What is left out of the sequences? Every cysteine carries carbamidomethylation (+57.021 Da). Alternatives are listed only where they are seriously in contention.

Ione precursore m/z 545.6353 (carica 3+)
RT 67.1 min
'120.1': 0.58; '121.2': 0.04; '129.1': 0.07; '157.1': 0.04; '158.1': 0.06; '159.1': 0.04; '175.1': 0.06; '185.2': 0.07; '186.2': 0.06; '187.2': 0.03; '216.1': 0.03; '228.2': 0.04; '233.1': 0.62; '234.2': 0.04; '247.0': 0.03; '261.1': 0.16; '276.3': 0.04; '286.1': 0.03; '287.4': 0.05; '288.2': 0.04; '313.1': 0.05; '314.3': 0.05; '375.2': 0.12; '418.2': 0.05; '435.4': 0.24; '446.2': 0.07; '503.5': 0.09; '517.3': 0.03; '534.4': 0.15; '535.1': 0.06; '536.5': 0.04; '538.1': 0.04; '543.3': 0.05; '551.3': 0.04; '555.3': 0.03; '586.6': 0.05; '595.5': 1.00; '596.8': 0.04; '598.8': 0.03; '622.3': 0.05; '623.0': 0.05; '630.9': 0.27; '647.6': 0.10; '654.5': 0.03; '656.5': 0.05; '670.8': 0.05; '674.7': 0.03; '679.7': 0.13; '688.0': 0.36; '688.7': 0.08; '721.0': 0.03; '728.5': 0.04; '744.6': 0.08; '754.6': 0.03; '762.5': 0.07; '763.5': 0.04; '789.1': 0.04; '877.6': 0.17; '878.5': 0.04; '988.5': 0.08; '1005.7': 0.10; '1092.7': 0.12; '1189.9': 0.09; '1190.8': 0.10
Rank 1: FLNAPSKDDIVFLR
P(correct): 99%
PTMs: none; Formula: C76H119N19O21; Monoisotopic mass: 1633.8828 Da; Mass error: +0.8 ppm; Explained intensity: 69%; Bond coverage: 12 of 13; Measured neutral mass: 1633.884 Da
Matched peaks:
120.1	F immonium
158.1	y1-17
175.1	y1
233.1	a2
375.2	b3
435.4	y3
446.2	b4
503.5	y8(2+)
534.4	y4
543.3	b5
551.3	b10(2+)
595.5	y10(2+)
630.9	y11(2+)
647.6	y5
688.0	y12(2+)
744.6	y13(2+)
762.5	y6
763.5	y6+i
877.6	y7
878.5	y7+i
988.5	b9
1005.7	y8
1092.7	y9
1189.9	y10

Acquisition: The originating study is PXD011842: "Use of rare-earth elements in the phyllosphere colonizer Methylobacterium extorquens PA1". The sample material stems from Methylorubrum extorquens PA1. Sample conditions: strain: PA1; material: bacterial cells. The proteins underwent trypsin digestion. MS2 spectra: HCD, acquired on Orbitrap Fusion. Fragments were measured at unit resolution, so match them within 0.5 m/z.